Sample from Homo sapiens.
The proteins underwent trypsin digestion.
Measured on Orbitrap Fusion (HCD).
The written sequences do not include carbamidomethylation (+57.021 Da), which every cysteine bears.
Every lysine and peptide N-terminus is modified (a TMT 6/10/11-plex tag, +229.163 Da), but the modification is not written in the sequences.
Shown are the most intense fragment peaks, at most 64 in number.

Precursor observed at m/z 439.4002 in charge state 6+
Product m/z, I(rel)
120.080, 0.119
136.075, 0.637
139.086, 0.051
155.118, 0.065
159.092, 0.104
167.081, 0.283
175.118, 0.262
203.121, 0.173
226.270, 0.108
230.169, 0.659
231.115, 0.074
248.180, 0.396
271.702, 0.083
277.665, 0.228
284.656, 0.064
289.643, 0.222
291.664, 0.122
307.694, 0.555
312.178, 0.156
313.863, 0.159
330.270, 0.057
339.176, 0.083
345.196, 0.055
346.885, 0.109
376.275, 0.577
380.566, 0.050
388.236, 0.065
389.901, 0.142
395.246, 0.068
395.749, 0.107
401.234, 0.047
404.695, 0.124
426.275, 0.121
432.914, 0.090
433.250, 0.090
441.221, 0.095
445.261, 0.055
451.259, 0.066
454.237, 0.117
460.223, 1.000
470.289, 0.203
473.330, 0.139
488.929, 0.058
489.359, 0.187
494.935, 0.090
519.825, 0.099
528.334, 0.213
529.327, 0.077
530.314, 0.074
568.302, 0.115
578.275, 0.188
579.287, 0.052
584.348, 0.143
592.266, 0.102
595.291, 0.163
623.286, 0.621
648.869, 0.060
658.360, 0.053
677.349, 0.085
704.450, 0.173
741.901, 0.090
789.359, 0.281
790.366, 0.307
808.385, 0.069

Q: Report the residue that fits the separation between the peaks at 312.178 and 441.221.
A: The separation is 129.043, consistent with glutamate (E) at residue mass 129.043.

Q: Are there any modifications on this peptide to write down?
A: No, nothing to report.

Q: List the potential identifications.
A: NTHKVEEEGEIVMVHEHR - 99%

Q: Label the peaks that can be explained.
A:
  175.12 y1
  312.18 y2
  441.22 y3
  578.28 y4
  289.64 y4++
  677.35 y5
  339.18 y5++
  808.39 y6
  404.70 y6++
  454.24 y7++
  445.26 b2
  291.66 b3++
  470.29 b4++
  313.86 b4+++
  519.83 b5++
  346.89 b5+++
  584.35 b6++
  389.90 b6+++
  648.87 b7++
  432.91 b7+++
  741.90 b9++
  494.94 b9+++
  790.37 y6-H2O
  595.29 y10-NH3++
  230.17 intact tag
  433.25 b7+++ M+1

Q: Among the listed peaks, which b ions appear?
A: b2, b3, b4, b5, b6, b7 and b9.

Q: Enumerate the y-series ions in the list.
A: y1, y2, y3, y4, y5, y6 and y7.